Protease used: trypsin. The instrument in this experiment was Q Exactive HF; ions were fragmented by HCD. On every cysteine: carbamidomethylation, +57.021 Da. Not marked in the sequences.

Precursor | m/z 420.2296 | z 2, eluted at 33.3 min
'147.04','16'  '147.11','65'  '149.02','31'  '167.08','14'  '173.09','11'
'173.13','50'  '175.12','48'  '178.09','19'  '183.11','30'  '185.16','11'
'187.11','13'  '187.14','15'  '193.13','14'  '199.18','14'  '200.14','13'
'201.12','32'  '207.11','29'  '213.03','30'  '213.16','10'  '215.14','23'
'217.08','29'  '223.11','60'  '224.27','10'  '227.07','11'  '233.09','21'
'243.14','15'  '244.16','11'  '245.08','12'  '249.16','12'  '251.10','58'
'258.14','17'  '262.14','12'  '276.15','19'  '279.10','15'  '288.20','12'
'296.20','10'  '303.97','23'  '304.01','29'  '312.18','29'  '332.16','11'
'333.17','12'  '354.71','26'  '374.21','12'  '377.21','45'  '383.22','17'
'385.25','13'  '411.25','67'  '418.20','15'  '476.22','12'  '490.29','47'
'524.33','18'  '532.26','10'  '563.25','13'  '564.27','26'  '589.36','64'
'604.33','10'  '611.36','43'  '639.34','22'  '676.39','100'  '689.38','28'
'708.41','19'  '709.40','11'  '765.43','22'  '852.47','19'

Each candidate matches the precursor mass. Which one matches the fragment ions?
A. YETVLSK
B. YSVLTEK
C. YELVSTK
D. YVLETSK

B
How many b and y ions does each candidate match? 2 for A, 7 for B, 2 for C and 2 for D.

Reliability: near certain
Labelled peaks: 147.11 is y_1, 276.15 is y_2, 377.21 is y_3, 490.29 is y_4, 589.36 is y_5, 676.39 is y_6, 251.10 is b_2, 258.14 is y_2-18, 233.09 is b_2-18, 332.16 is b_3-18, 223.11 is a_2